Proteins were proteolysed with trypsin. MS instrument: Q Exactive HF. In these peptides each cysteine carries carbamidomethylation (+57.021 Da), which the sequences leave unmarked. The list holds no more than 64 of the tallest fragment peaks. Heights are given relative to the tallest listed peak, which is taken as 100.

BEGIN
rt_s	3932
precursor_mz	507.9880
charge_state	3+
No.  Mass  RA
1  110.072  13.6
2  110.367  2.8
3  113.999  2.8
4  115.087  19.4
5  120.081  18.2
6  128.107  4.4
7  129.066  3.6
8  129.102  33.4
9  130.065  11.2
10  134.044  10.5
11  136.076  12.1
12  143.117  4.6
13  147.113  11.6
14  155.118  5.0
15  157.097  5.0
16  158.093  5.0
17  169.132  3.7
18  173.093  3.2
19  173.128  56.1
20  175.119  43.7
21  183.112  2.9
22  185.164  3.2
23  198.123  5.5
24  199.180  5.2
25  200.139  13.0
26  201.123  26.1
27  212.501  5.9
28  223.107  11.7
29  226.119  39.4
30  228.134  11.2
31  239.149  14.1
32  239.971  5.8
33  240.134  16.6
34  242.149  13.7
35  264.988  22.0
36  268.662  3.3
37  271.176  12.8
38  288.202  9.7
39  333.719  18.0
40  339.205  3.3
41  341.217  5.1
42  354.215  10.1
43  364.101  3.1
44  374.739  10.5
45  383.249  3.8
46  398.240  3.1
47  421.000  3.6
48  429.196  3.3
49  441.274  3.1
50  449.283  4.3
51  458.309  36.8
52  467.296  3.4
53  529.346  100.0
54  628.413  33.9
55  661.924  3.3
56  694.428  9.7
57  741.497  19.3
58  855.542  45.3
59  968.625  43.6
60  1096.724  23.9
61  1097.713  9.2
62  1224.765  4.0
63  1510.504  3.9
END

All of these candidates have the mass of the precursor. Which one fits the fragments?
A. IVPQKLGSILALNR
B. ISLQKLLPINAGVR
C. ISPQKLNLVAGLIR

ISPQKLNLVAGLIR, listed as C. Matched b and y ions stand at 1 for A, 2 for B and 11 for C.

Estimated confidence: 0.99
Interpreted peaks:
529.346	y5
173.128	a2
855.542	y8
175.119	y1
968.625	y9
226.119	int PQ
458.309	y4
628.413	y6
201.123	b2
1096.724	y10
741.497	y7
242.149	int AGL
200.139	int LN-CO
271.176	y2-NH3
228.134	int LN
354.215	int PQK
288.202	y2
694.428	int PQKLNL
198.123	int PQ-CO
341.217	int LNL
158.093	y1-NH3
1224.765	y11
129.066	int AG
467.296	int PQKL
268.662	b5-H2O²⁺
398.240	int NLVA
183.112	b2-H2O